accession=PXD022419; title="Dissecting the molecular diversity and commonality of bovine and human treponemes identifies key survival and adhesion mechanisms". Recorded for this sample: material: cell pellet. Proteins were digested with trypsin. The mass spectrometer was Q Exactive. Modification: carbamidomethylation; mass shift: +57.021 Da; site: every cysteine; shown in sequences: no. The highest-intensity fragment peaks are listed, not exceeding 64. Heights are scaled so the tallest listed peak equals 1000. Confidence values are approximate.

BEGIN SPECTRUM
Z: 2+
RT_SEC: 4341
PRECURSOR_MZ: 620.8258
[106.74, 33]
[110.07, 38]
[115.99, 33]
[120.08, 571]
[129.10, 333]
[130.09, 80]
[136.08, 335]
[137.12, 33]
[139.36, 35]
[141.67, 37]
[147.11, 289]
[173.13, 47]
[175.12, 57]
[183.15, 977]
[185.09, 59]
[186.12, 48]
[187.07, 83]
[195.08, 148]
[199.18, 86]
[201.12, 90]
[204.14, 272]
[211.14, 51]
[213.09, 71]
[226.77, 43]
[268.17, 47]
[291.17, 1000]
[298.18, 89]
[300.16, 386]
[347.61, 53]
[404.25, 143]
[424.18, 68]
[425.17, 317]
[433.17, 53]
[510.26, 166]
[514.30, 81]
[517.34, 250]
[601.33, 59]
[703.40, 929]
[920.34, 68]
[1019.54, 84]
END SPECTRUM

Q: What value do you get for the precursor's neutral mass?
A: 1239.637 Da, i.e. (m/z − 1.00728) × 2.

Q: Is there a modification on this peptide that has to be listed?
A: Yes, it carries cyclisation to pyroglutamate on the N-terminus.

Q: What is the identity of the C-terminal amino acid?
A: That is lysine (K).

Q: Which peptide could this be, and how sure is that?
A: (pyro)-QTDPIGELISGK (99%)

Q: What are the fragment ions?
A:
- 129.10: y1-H2O
- 130.09: y1-NH3
- 147.11: y1
- 173.13: int. IS-CO
- 183.15: int. PI-CO
- 185.09: a2
- 186.12: y2-H2O
- 187.07: int. GE
- 195.08: b2-H2O
- 201.12: int. IS
- 204.14: y2
- 211.14: int. PI
- 213.09: b2
- 268.17: int. PIG
- 291.17: y3
- 300.16: int. IGE
- 404.25: y4
- 425.17: b4
- 517.34: y5
- 703.40: y7

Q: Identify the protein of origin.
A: Gamma-glutamyl phosphate reductase (proA, A0A0B7GY54, Treponema phagedenis), residues 85 to 96.

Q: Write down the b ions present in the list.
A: b2 and b4.

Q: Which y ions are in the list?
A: y1, y2, y3, y4, y5 and y7.